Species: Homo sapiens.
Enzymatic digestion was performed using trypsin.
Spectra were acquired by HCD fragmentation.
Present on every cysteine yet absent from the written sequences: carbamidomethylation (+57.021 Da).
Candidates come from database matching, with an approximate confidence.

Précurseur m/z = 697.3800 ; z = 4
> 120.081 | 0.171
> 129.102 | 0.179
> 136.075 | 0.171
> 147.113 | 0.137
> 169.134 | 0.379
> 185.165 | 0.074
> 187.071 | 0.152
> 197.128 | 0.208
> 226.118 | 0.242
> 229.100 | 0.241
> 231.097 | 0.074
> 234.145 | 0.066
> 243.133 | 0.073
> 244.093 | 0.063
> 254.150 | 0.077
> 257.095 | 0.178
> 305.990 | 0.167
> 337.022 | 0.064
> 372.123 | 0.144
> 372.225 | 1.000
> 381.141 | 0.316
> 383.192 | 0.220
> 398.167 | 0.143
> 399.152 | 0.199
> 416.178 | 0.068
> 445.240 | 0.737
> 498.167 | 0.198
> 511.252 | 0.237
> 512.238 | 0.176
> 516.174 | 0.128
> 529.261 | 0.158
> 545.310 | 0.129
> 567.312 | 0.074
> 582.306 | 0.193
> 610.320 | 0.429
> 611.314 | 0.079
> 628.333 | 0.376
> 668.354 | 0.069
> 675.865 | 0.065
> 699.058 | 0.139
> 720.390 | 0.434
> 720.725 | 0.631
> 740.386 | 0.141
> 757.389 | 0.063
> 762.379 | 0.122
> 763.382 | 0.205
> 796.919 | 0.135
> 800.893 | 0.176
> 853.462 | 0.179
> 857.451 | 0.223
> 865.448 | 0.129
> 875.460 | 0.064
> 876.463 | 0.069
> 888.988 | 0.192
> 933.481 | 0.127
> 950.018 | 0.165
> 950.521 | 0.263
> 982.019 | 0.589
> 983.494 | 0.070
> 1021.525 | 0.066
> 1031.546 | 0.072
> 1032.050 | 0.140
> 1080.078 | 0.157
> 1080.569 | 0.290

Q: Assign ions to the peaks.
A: [(147.113, "y1 +K"), (372.225, "y3 +PQ"), (675.865, "y11^2"), (740.386, "y12^2 +E"), (796.919, "y13^2 +L"), (853.462, "y14^2 +L"), (888.988, "y15^2 +A"), (982.019, "y17^2 +GE"), (1031.546, "y18^2 +V"), (1080.078, "y19^2 +P"), (720.390, "y19^3"), (416.178, "b4"), (529.261, "b5 +I"), (628.333, "b6 +V"), (129.102, "y1-H2O"), (950.018, "y17-CH4SO^2"), (398.167, "b4-H2O"), (399.152, "b4-NH3"), (511.252, "b5-H2O"), (512.238, "b5-NH3"), (610.320, "b6-H2O"), (254.150, "internal-PVG"), (383.192, "internal-PVGE"), (567.312, "internal-PVGEAL"), (720.725, "y19^3 iso1"), (950.521, "y17-CH4SO^2 iso1"), (1032.050, "y18^2 iso1")]

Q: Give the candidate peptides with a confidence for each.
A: QGTEIVPVGEALLENPKM[+15.9949]ELHIPQK
Posterior probability: 90%

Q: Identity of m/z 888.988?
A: m/z 888.988, ion y15^2, the last 15 residues (ALLENPKMELHIPQK), charge 2+.

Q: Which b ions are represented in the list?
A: b4, b5 and b6.